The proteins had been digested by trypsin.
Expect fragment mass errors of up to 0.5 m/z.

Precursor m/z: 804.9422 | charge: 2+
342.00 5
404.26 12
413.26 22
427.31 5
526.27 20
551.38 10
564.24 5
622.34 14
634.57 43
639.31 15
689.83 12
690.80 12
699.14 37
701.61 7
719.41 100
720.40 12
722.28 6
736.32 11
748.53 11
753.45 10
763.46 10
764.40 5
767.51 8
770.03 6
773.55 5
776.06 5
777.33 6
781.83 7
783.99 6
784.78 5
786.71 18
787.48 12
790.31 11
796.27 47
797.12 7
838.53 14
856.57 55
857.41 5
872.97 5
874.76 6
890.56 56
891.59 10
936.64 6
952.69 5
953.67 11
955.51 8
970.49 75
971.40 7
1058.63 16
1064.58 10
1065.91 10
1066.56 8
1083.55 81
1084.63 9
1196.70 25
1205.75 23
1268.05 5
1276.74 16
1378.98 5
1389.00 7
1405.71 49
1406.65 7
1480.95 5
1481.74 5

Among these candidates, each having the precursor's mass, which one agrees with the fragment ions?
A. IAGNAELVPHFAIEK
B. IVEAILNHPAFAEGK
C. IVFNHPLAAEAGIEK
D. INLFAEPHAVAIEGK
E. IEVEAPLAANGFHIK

B - IVEAILNHPAFAEGK. Matched fragment ions of the b and y series: 2 for A, 22 for B, 2 for C, 6 for D and 9 for E.

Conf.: 0.99
Interpreted peaks: 404.26 [y4], 413.26 [b4], 526.27 [b5], 551.38 [y5], 622.34 [y6], 634.57 [y12++], 639.31 [b6], 699.14 [y13++], 719.41 [y7], 720.40 [y7 isotope], 748.53 [y14++], 753.45 [b7], 796.27 [prec-H2O++], 838.53 [y8-H2O], 856.57 [y8], 857.41 [y8 isotope], 890.56 [b8], 891.59 [b8 isotope], 970.49 [y9], 971.40 [y9 isotope], 1058.63 [b10], 1066.56 [y10-NH3], 1083.55 [y10], 1084.63 [y10 isotope], 1196.70 [y11], 1205.75 [b11], 1276.74 [b12], 1405.71 [b13], 1406.65 [b13 isotope]